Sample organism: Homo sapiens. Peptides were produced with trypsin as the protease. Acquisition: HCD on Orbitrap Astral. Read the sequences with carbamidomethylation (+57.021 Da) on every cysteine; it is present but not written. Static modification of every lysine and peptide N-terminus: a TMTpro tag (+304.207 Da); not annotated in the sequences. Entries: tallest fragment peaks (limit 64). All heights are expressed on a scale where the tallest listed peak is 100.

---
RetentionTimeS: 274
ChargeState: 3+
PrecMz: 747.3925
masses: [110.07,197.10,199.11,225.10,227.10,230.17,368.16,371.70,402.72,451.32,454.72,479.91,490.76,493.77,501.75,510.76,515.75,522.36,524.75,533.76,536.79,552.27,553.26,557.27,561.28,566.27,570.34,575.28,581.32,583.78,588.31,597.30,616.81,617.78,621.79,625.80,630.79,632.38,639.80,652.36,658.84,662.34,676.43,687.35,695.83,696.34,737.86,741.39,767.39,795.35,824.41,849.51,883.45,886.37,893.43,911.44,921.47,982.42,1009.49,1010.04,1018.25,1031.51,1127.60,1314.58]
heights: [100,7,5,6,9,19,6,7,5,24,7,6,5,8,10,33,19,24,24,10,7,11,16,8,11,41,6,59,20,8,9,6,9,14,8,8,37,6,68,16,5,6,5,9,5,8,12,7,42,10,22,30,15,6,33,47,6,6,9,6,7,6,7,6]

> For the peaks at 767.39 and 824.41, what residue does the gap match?
Here the gap is 57.02, a match for glycine (G) with its residue mass of 57.02.

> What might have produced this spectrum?
FEAN[Deamidated]GSHTEITPEAK
How sure: very strong

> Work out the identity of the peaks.
110.07 is Imm-H | 197.10 is int(SH-CO) | 199.11 is int(TP) | 225.10 is int(SH) | 227.10 is int(PE) | 451.32 is y1 | 515.75 is b7-H2O 2+ | 522.36 is y2 | 524.75 is b7 2+ | 566.27 is b8-H2O 2+ | 575.28 is b8 2+ | 581.32 is b2 | 630.79 is b9-H2O 2+ | 639.80 is b9 2+ | 652.36 is b3 | 696.34 is b10 2+ | 737.86 is b11-H2O 2+ | 741.39 is precursor-H2O 3+ | 767.39 is b4 | 824.41 is b5 | 849.51 is y5 | 893.43 is b6-H2O | 911.44 is b6

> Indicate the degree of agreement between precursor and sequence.
Taking 747.3945 as the calculated m/z, the error equals -2.7 ppm.

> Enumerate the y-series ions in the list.
y1, y2 and y5.

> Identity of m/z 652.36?
The ion observed at m/z 652.36 is b3. It represents the first 3 residues (FEA), charge 1+.

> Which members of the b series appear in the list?
b2, b3, b4, b5, b6, b7, b8, b9 and b10.